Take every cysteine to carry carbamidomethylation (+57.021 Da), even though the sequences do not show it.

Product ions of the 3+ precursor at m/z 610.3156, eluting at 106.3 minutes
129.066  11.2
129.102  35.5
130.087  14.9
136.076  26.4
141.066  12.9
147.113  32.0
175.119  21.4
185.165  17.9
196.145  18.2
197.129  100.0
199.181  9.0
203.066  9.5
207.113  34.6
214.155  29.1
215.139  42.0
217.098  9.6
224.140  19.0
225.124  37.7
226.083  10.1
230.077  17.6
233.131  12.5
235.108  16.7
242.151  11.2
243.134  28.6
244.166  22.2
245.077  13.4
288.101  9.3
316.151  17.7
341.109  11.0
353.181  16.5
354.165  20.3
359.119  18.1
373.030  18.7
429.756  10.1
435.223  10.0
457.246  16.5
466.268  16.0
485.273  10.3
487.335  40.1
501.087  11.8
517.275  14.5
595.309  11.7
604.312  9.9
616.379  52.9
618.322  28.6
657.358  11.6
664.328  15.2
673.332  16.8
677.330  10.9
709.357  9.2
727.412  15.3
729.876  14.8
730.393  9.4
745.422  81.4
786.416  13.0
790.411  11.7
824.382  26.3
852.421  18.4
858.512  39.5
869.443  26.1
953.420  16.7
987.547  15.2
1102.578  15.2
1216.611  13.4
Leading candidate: QLELENDELEELRAK
Probability correct: 99%
Modifications: none
Mass error: +1.9 ppm
Intensity explained: 58%
Bonds covered: 11 of 14
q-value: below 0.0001
Protein's organism: Caenorhabditis elegans
Neutral mass: 1827.925 Da
Order not fixed by the main ion series: Q1-L2, L12-A14
Assigned peaks:
m/z 129.102: y1-H2O
m/z 130.087: y1-NH3
m/z 147.113: y1
m/z 214.155: a2
m/z 215.139: internal LE-CO
m/z 224.140: b2-H2O
m/z 225.124: b2-NH3
m/z 230.077: internal ND
m/z 242.151: b2
m/z 243.134: internal LE
m/z 245.077: internal DE
m/z 341.109: internal END-H2O
m/z 353.181: b3-H2O
m/z 354.165: b3-NH3
m/z 359.119: internal END
m/z 429.756: y7²⁺
m/z 466.268: b4-H2O
m/z 485.273: y8-H2O²⁺
m/z 487.335: y4
m/z 595.309: b5-H2O
m/z 604.312: p-H2O³⁺
m/z 616.379: y5
m/z 664.328: y11-H2O²⁺
m/z 673.332: y11²⁺
m/z 709.357: b6-H2O
m/z 727.412: y6-H2O
m/z 729.876: y12²⁺
m/z 745.422: y6
m/z 824.382: b7-H2O
m/z 858.512: y7
m/z 953.420: b8-H2O
m/z 987.547: y8
m/z 1102.578: y9
m/z 1216.611: y10

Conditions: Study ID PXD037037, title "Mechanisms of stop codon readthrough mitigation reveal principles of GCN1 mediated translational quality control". The study's record names Caenorhabditis elegans and Homo sapiens. Digestion of the proteins employed trypsin. Instrument: Q Exactive HF (fragmentation by HCD).